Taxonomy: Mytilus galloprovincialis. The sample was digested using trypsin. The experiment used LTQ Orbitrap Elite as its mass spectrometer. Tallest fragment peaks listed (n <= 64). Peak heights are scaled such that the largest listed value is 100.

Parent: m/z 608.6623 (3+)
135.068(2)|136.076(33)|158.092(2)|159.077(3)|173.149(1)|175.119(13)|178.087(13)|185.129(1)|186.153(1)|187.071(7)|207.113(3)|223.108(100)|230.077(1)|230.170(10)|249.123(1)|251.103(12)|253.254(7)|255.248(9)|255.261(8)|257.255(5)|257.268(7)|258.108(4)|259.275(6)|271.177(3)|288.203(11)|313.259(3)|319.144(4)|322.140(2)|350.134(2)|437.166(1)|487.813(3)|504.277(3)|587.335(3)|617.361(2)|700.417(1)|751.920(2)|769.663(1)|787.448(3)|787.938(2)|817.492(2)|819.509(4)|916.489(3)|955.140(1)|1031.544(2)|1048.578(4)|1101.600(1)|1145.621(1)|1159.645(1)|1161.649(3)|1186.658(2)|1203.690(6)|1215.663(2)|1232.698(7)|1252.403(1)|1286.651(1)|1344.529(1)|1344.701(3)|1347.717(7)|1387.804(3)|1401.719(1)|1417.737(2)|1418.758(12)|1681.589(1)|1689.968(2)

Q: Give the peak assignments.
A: 136.076 is imm Y | 158.092 is y1-NH3 | 159.077 is int. AD-CO | 175.119 is y1 | 185.129 is int. AI | 187.071 is int. AD | 223.108 is a2 | 230.077 is int. ND | 230.170 is tag ion | 251.103 is b2 | 258.108 is int. ADA | 271.177 is y2-NH3 | 288.203 is y2 | 322.140 is b3 | 350.134 is int. YAD | 437.166 is b4 | 487.813 is y6^2 | 504.277 is y4 | 587.335 is int. NDK[+229.1629] | 617.361 is y5 | 700.417 is int. INDK[+229.1629] | 751.920 is y11^2 | 787.448 is y12^2 | 1186.658 is y8-NH3 | 1203.690 is y8 | 1387.804 is y10

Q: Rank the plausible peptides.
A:
* SYADAINDK[+229.1629]LSELR (confidence 99%)

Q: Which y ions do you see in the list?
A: y1, y2, y4, y5, y6, y8, y10, y11 and y12.

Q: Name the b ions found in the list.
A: b2, b3 and b4.